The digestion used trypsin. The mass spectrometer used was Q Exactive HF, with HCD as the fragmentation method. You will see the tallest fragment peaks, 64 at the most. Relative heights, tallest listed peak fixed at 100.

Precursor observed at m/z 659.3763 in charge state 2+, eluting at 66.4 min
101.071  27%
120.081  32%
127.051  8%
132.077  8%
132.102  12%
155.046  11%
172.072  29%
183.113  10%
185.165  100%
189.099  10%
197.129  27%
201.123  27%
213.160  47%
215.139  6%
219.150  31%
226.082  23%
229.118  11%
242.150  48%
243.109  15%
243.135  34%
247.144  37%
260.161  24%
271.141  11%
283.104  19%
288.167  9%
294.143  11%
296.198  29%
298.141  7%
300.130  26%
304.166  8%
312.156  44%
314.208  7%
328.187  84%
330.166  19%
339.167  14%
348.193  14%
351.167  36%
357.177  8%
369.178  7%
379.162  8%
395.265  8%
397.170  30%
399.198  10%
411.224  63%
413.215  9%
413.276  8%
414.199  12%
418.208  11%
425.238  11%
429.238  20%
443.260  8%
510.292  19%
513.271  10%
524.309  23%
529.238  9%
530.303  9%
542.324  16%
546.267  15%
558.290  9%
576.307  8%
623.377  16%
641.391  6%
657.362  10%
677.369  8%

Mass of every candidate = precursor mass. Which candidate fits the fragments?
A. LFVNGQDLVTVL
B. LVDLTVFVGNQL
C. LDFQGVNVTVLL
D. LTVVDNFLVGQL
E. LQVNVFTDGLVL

Selected: B, LVDLTVFVGNQL.

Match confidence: confident
Identified fragments:
- 101.071: imm Q
- 120.081: imm F
- 132.102: y1
- 185.165: a2
- 213.160: b2
- 242.150: y2-H2O
- 243.135: y2-NH3
- 260.161: y2
- 271.141: int. VGN
- 296.198: int. LTV-H2O
- 300.130: int. GNQ
- 304.166: int. FVG
- 312.156: int. DLT-H2O
- 314.208: int. LTV
- 328.187: b3
- 330.166: int. DLT
- 348.193: int. TVF
- 357.177: y3-NH3
- 399.198: int. VGNQ
- 413.215: y4-H2O
- 414.199: y4-NH3
- 418.208: int. FVGN
- 429.238: int. VDLT
- 513.271: y5-NH3
- 524.309: b5-H2O
- 530.303: y5
- 542.324: b5
- 623.377: b6-H2O
- 641.391: b6
- 677.369: y6